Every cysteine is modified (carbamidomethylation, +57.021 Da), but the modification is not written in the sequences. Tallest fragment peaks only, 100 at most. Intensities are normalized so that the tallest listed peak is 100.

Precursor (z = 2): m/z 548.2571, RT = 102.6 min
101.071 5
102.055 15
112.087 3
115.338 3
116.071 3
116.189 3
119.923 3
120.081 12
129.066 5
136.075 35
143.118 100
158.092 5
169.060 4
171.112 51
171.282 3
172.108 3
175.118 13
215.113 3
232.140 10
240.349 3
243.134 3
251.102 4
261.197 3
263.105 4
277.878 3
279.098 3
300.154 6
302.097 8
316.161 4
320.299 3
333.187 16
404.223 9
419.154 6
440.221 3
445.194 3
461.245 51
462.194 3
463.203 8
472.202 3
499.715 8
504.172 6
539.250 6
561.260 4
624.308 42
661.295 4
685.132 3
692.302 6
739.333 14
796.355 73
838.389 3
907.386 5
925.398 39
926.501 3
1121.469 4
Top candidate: GLEGDYGATGR (prob. 0.99)
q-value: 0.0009
Protein: Bm9021 (Bm1_13015, A0A0J9XNX4)
Protein positions: 155-165
Species: Brugia malayi
Cleavage: one end was not made by the enzyme
Order not fixed by the main ion series: G1-L2
Marked peaks:
y1	175.118
y2	232.140
y3	333.187
y4	404.223
y5	461.245
y6	624.308
y7	739.333
y8	796.355
y9	925.398
y9^2	463.203
b2	171.112
b3	300.154
b5	472.202
y1-NH3	158.092
y2-NH3	215.113
y3-NH3	316.161
y9-H2O	907.386
a2	143.118
prec-H2O^2	539.250
int GA-CO	101.071
int GA	129.066
int LE	243.134
int DY-CO	251.102
int DY	279.098
int EGD	302.097
E immonium	102.055
R-NH3 immonium	112.087
Y immonium	136.075

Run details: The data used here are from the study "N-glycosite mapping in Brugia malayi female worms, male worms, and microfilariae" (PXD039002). Organism: Brugia malayi. Protease for the digest: trypsin. The instrument used was Q Exactive.